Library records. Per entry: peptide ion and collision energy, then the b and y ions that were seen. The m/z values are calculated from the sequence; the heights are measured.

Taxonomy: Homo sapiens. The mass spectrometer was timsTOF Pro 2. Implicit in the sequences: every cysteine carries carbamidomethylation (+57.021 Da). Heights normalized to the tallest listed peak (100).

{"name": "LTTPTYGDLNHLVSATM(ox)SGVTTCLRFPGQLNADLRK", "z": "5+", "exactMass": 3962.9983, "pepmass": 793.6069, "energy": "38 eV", "ions": [[215.1390, 38, "b2+"], [303.2139, 50, "y2+"], [316.1867, 31, "b3+"], [358.7061, 9, "y6++"], [415.2481, 44, "y7++"], [416.2980, 57, "y3+"], [479.2774, 30, "y8++"], [514.2872, 24, "b5+"], [531.3250, 33, "y4+"], [556.3146, 36, "y10++"], [602.3621, 25, "y5+"], [663.8381, 36, "b12++"], [677.3505, 32, "b6+"], [707.8993, 42, "y12++"], [713.3723, 20, "b13++"], [716.4050, 36, "y6+"], [734.3719, 14, "b7+"], [764.4413, 52, "y13++"], [829.4890, 47, "y7+"], [842.9307, 31, "b16++"], [844.4567, 37, "y14++"], [849.3989, 29, "b8+"], [894.9805, 73, "y15++"], [945.5043, 75, "y16++"], [959.9644, 17, "b18++"], [962.4830, 8, "b9+"], [988.4751, 30, "b19++"], [995.0386, 50, "y17++"], [1014.5691, 20, "y9+"], [1023.5493, 31, "y18++"], [1038.0093, 34, "b20++"], [1067.0653, 100, "y19++"], [1111.6218, 18, "y10+"], [1140.5830, 38, "y20++"], [1191.1068, 23, "y21++"], [1270.1414, 36, "y23++"], [1319.6757, 26, "y24++"], [1353.6649, 19, "b25++"], [1376.2177, 29, "y25++"]]}

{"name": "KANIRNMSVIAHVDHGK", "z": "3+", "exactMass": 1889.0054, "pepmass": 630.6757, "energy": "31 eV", "ions": [[341.1932, 20, "y3+"], [346.6774, 33, "y6++"], [382.1959, 27, "y7++"], [414.7291, 25, "b7++"], [438.7379, 16, "y8++"], [456.2201, 35, "y4+"], [458.2451, 31, "b8++"], [488.2722, 56, "y9++"], [507.7793, 100, "b9++"], [531.7881, 13, "y10++"], [555.2885, 27, "y5+"], [564.3214, 40, "b10++"], [583.3674, 25, "b5+"], [597.3084, 21, "y11++"], [599.8399, 20, "b11++"], [654.3299, 26, "y12++"], [668.3693, 32, "b12++"], [692.3475, 48, "y6+"], [717.9036, 37, "b13++"], [732.3804, 34, "y13++"], [763.3846, 28, "y7+"], [775.4170, 52, "b14++"], [788.9225, 16, "y14++"], [828.4509, 8, "b7+"], [843.9465, 19, "b15++"], [845.9439, 30, "y15++"], [872.4572, 21, "b16++"], [876.4686, 15, "y8+"], [881.4625, 45, "y16++"], [915.4829, 2, "b8+"], [975.5370, 10, "y9+"], [1014.5513, 12, "b9+"], [1062.5691, 16, "y10+"], [1127.6354, 18, "b10+"], [1198.6725, 14, "b11+"], [1307.6525, 2, "y12+"]]}

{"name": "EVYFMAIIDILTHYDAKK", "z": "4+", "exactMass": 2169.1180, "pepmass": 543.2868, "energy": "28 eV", "ions": [[392.1816, 29, "b3+"], [488.2665, 38, "y8++"], [539.2500, 51, "b4+"], [544.8086, 100, "y9++"], [602.3220, 34, "y10++"], [658.8641, 80, "y11++"], [670.2905, 38, "b5+"], [741.3276, 27, "b6+"], [750.9247, 39, "y13++"], [761.3940, 29, "y6+"], [854.4117, 51, "b7+"], [862.4418, 52, "y7+"], [975.5258, 43, "y8+"], [1088.6099, 24, "y9+"], [1203.6368, 17, "y10+"], [1316.7208, 16, "y11+"]]}

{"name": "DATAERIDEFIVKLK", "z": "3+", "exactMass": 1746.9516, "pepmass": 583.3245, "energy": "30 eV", "ions": [[288.1190, 28, "b3+"], [359.1561, 9, "b4+"], [388.2918, 12, "y3+"], [487.3603, 16, "y4+"], [574.7646, 15, "b10++"], [600.4443, 15, "y5+"], [630.8873, 18, "y10++"], [644.2998, 14, "b6+"], [695.4086, 23, "y11++"], [730.9272, 100, "y12++"], [747.5127, 10, "y6+"], [757.3839, 14, "b7+"], [781.4510, 21, "y13++"], [872.4108, 13, "b8+"], [876.5553, 10, "y7+"], [991.5823, 10, "y8+"], [1001.4534, 11, "b9+"], [1148.5219, 5, "b10+"], [1360.6743, 8, "b12+"]]}

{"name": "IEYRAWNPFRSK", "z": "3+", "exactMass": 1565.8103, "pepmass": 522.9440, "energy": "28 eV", "ions": [[234.1448, 5, "y2+"], [243.1339, 8, "b2+"], [281.6528, 3, "b4++"], [317.6872, 17, "y5++"], [374.7086, 2, "y6++"], [390.2459, 10, "y3+"], [410.2110, 11, "b6++"], [467.2325, 13, "b7++"], [503.2669, 11, "y8++"], [537.3143, 7, "y4+"], [562.2984, 7, "b4+"], [581.3174, 13, "y9++"], [633.3355, 8, "b5+"], [634.3671, 53, "y5+"], [662.8491, 39, "y10++"], [667.3436, 3, "b10++"], [710.8597, 8, "b11++"], [727.3704, 100, "y11++"], [748.4100, 12, "y6+"], [819.4148, 7, "b6+"], [933.4577, 21, "b7+"], [934.4894, 2, "y7+"], [1005.5265, 6, "y8+"]]}

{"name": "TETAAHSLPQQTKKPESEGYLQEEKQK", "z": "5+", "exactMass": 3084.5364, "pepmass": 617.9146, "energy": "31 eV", "ions": [[332.1452, 43, "b3+"], [533.2824, 100, "y8++"], [611.2784, 67, "b6+"], [661.3515, 92, "y5+"], [698.3104, 23, "b7+"], [782.8781, 64, "y13++"], [789.4101, 64, "y6+"], [902.4942, 46, "y7+"], [908.4472, 67, "b9+"], [1025.5262, 63, "y17++"]]}

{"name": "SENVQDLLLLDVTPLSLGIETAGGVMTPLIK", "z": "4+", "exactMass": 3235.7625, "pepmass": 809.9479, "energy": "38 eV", "ions": [[430.1932, 65, "b4+"], [558.2518, 100, "b5+"], [673.2787, 73, "b6+"], [786.3628, 99, "b7+"], [899.0132, 95, "y18++"], [899.4469, 94, "b8+"], [1012.5309, 97, "b9+"], [1125.6150, 51, "b10+"], [1240.6420, 59, "b11+"], [1339.7103, 86, "b12+"]]}

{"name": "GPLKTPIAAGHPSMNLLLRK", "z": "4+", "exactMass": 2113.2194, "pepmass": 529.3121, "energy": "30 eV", "ions": [[268.1656, 27, "b3+"], [297.6841, 31, "b6++"], [303.2139, 17, "y2+"], [321.7367, 27, "y5++"], [396.2605, 18, "b4+"], [416.2980, 77, "y3+"], [444.2784, 52, "y7++"], [497.3082, 66, "b5+"], [522.3035, 21, "b11++"], [529.3820, 60, "y4+"], [536.3208, 100, "y9++"], [594.3610, 28, "b6+"], [604.8502, 15, "y10++"], [614.3458, 21, "b13++"], [633.3610, 9, "y11++"], [642.4661, 52, "y5+"], [668.8795, 27, "y12++"], [679.8661, 4, "b14++"], [704.3981, 28, "y13++"], [707.4451, 13, "b7+"], [736.8876, 18, "b15++"], [756.5090, 16, "y6+"], [760.9401, 21, "y14++"], [778.4822, 12, "b8+"], [793.4296, 22, "b16++"], [809.4665, 21, "y15++"], [849.5193, 24, "b9+"], [859.9904, 37, "y16++"], [887.5495, 12, "y7+"], [906.5137, 18, "b18++"], [906.5407, 5, "b10+"], [974.5815, 14, "y8+"], [980.5798, 26, "y18++"], [1043.5996, 15, "b11+"], [1071.6343, 37, "y9+"], [1208.6932, 7, "y10+"], [1336.7518, 19, "y12+"]]}

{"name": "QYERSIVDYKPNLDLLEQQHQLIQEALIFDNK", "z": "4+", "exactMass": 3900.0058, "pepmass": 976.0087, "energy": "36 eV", "ions": [[376.1827, 37, "y3+"], [523.2511, 41, "y4+"], [641.8250, 49, "b10++"], [777.3890, 28, "b6+"], [912.9838, 41, "y15++"], [977.5051, 100, "y16++"], [991.4843, 18, "b8+"], [1077.5575, 34, "y9+"], [1310.1925, 56, "y22++"]]}

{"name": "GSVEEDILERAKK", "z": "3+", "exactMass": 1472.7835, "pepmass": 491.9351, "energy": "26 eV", "ions": [[346.2449, 4, "y3+"], [373.1718, 7, "b4+"], [429.2820, 26, "y7++"], [486.7955, 35, "y8++"], [502.3460, 10, "y4+"], [551.3168, 51, "y9++"], [615.8381, 100, "y10++"], [631.3886, 15, "y5+"], [665.3723, 17, "y11++"], [744.4727, 12, "y6+"], [857.5567, 7, "y7+"], [972.5837, 1, "y8+"], [1101.6262, 12, "y9+"]]}

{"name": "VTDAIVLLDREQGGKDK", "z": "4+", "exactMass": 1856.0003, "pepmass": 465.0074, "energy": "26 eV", "ions": [[381.1931, 52, "y7++"], [387.1874, 59, "b4+"], [459.2436, 76, "y8++"], [500.2715, 35, "b5+"], [504.2776, 81, "y5+"], [573.2991, 100, "y10++"], [599.3399, 61, "b6+"], [629.8411, 70, "y11++"], [679.3754, 96, "y12++"], [735.9174, 77, "y13++"]]}

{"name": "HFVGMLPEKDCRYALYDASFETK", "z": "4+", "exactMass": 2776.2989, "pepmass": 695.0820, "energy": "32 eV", "ions": [[248.1605, 40, "y2+"], [285.1346, 43, "b2+"], [384.2030, 43, "b3+"], [441.2245, 59, "b4+"], [524.2715, 35, "y4+"], [572.2650, 46, "b5+"], [611.3035, 27, "y5+"], [682.3406, 28, "y6+"], [685.3490, 100, "b6+"], [732.3619, 63, "y12++"], [797.3676, 31, "y7+"], [812.3772, 15, "y13++"], [869.8907, 42, "y14++"], [909.4449, 36, "b15++"], [911.4444, 4, "b8+"], [960.4309, 26, "y8+"], [998.4595, 53, "y16++"], [1046.9858, 43, "y17++"], [1048.4901, 29, "b17++"], [1103.5278, 39, "y18++"], [1127.5247, 27, "b19++"], [1201.0588, 22, "b20++"], [1307.6154, 28, "y11+"]]}

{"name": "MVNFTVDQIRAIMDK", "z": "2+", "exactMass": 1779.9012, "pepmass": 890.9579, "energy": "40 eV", "ions": [[262.1397, 94, "y2+"], [345.1591, 70, "b3+"], [393.1802, 97, "y3+"], [492.2275, 94, "b4+"], [506.2643, 58, "y4+"], [577.3014, 79, "y5+"], [593.2752, 100, "b5+"], [692.3436, 48, "b6+"], [733.4025, 93, "y6+"], [846.4866, 21, "y7+"], [935.4291, 81, "b8+"], [974.5452, 99, "y8+"], [1089.5721, 40, "y9+"], [1204.6143, 36, "b10+"], [1289.6882, 38, "y11+"], [1519.7760, 24, "b13+"]]}

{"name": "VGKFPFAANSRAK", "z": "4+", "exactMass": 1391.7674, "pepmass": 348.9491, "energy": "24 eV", "ions": [[359.2037, 100, "y7++"], [432.2605, 51, "b4+"], [461.2831, 54, "y4+"], [481.2643, 75, "y9++"], [554.7985, 54, "y10++"], [575.3260, 50, "y5+"], [646.3631, 38, "y6+"], [647.3568, 65, "y12++"], [676.3817, 35, "b6+"], [717.4002, 71, "y7+"], [864.4686, 55, "y8+"], [961.5214, 38, "y9+"]]}